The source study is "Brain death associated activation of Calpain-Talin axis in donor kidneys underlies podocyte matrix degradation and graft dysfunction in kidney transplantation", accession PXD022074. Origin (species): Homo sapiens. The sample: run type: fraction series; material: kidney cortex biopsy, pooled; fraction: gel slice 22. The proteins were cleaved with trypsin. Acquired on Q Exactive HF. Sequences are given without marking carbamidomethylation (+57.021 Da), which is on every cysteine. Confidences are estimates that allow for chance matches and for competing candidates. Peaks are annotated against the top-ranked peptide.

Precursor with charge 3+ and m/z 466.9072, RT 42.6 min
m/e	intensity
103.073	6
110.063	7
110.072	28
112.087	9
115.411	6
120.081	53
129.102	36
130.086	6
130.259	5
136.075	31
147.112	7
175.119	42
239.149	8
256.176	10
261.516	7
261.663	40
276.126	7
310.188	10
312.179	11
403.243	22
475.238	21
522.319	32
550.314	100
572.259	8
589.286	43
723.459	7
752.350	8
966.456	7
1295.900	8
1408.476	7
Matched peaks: 550.314 [b4+], 120.081 [immonium F], 589.286 [y4+], 175.119 [y1+], 522.319 [a4+], 136.075 [immonium Y], 110.072 [immonium H], 403.243 [b3+], 475.238 [y3+], 312.179 [y2+], 256.176 [b2+], 112.087 [immonium R-NH3], 572.259 [y4-NH3+], 239.149 [b2-NH3+], 752.350 [y5+]
Assignment: VRFFPYNYHR
How sure: confident
Also possible: nothing close
Calculated mass: 1397.6993 Da | Mass error: +0.3 ppm | Bonds covered: 8 of 9 | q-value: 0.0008 | Order taken from the database: V1-R2